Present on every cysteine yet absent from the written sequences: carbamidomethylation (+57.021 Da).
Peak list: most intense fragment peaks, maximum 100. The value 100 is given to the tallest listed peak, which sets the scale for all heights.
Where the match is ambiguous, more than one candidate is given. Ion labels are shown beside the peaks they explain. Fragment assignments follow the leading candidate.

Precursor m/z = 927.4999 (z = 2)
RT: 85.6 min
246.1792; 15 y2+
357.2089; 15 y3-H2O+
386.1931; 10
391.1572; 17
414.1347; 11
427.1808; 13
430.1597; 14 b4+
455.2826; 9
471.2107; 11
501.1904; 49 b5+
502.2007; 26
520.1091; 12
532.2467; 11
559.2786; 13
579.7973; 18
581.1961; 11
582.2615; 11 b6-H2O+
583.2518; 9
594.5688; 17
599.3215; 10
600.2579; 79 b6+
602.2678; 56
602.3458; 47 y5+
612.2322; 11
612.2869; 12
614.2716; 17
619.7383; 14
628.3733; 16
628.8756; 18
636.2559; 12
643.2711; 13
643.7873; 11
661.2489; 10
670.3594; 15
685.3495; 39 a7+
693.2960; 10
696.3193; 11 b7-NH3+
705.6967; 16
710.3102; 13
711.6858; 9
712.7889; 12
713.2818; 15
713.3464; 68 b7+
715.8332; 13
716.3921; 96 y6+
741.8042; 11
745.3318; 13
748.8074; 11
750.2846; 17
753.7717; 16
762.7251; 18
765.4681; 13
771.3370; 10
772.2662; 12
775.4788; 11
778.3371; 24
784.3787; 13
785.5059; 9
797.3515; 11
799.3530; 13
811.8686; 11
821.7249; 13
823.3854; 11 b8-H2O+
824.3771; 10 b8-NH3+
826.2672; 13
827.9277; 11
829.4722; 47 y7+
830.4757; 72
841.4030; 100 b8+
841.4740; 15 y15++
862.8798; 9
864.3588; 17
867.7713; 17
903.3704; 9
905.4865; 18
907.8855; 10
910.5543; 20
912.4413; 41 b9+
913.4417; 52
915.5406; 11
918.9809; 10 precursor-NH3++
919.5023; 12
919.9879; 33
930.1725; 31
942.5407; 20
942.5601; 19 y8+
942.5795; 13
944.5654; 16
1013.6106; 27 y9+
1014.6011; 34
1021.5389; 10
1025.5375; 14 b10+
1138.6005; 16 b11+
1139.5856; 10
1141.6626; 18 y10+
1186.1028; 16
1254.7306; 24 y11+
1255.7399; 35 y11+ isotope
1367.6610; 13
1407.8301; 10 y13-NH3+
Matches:
* GDQEAVLQAILNNLEVK	0.99
PTMs: none; Theoretical neutral mass: 1852.9894 Da; Precursor mass error: -2.3 ppm; Bond coverage: 11 of 16; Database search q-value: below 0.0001; Source protein: Beta-1,3-galactosyl-O-glycosyl-glycoprotein beta-1,6-N-acetylglucosaminyltransferase 3 (GCNT3, O95395); Location: 76-92; Taxon: Homo sapiens; Measured neutral mass: 1852.985 Da

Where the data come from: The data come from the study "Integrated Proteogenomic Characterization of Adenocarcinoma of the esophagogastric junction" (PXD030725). The sample was prepared from Homo sapiens. Tissue ground under liquid nitrogen, lysed, TCA precipitated, trypsin digested; phosphopeptides enriched by IMAC; nanoElute reversed-phase gradient, timsTOF Pro in PASEF mode. Sample conditions: material: esophagogastric junction tissue. The enzyme used for digestion was trypsin.